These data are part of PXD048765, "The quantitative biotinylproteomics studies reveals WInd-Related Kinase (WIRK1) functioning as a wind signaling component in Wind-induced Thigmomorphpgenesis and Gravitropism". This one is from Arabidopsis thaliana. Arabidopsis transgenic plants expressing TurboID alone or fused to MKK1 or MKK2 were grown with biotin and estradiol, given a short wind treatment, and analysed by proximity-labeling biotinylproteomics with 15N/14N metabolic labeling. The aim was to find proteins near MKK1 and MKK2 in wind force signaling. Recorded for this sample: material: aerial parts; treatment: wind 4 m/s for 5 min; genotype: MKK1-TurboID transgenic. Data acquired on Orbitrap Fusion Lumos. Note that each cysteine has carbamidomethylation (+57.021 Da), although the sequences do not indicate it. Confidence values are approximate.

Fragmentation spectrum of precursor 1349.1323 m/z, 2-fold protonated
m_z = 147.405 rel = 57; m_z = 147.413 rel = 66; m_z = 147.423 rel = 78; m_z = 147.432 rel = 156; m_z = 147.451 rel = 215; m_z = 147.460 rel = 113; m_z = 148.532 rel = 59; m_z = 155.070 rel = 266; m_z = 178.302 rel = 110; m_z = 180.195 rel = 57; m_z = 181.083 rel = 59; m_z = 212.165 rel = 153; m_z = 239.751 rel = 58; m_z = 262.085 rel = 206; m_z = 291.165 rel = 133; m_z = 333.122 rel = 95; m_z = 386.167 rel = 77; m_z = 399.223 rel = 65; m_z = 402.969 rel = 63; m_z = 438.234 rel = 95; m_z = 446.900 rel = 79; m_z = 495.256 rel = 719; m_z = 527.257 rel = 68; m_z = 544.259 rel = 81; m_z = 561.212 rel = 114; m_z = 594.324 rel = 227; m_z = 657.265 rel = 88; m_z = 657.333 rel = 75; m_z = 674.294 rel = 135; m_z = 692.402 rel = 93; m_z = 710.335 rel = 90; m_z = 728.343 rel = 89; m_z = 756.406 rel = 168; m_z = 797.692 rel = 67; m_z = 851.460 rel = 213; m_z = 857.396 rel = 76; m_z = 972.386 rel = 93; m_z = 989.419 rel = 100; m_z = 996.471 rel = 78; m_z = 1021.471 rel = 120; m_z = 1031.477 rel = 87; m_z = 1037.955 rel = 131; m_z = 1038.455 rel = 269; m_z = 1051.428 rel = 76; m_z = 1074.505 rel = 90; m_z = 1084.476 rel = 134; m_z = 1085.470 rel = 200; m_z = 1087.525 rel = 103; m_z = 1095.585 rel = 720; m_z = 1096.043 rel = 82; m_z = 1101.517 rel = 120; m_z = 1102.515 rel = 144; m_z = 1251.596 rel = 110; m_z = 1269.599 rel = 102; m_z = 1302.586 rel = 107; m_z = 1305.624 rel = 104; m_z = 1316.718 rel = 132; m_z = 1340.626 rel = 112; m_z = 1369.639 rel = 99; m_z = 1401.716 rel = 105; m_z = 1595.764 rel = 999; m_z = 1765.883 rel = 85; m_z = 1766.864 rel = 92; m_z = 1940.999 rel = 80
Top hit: no confident match
Measured neutral mass: 2696.250 Da